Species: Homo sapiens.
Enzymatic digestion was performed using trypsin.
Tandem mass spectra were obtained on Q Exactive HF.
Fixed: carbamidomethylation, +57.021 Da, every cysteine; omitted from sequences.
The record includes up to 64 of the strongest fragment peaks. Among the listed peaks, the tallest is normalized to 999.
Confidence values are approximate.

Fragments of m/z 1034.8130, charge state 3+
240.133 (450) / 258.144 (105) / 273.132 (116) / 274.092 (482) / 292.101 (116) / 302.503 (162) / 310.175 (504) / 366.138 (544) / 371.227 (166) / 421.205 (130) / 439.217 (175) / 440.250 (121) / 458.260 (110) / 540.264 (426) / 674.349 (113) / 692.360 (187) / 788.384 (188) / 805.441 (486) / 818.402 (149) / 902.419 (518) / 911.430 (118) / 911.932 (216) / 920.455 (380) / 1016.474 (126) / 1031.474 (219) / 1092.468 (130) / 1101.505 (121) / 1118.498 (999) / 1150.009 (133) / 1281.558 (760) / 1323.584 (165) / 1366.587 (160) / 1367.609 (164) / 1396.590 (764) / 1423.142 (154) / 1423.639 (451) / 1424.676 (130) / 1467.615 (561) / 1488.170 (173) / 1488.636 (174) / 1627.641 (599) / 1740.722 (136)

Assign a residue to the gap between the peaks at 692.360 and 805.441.
The gap is 113.081, which matches leucine or isoleucine (L/I), residue mass 113.084.

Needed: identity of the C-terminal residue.
K, that is, lysine.

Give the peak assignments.
310.175: y(2) +YK | 439.217: y(3) +E | 540.264: y(4) +T | 788.384: y(6) +TF | 902.419: y(7) +N | 1031.474: y(8) +E | 1118.498: y(9) +S | 1281.558: y(10) +Y | 1396.590: y(11) +D | 1467.615: y(12) +A | 1627.641: y(13) +C | 1740.722: y(14) +L | 1366.587: y(23)^2 | 1423.142: y(24)^2 +L | 258.144: b(2) +KE | 371.227: b(3) +L | 458.260: b(4) +S | 692.360: b(6) +SF | 805.441: b(7) +I | 920.455: b(8) +D | 818.402: b(14)^2 | 911.430: b(16)^2 +AD | 421.205: y(3)-H2O | 240.133: b(2)-H2O | 440.250: b(4)-H2O | 674.349: b(6)-H2O | 1323.584: b(23)-H2O^2 | 911.932: b(16)^2 iso1 | 1423.639: y(24)^2 iso1

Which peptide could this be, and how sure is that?
KELSSFIDKGQELCADYSENTFTEYK, probability 0.99

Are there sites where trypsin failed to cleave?
Uncut after K1 and K9; total 2.

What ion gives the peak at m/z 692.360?
m/z 692.360: b(6), the first 6 residues (KELSSF), charge 1+.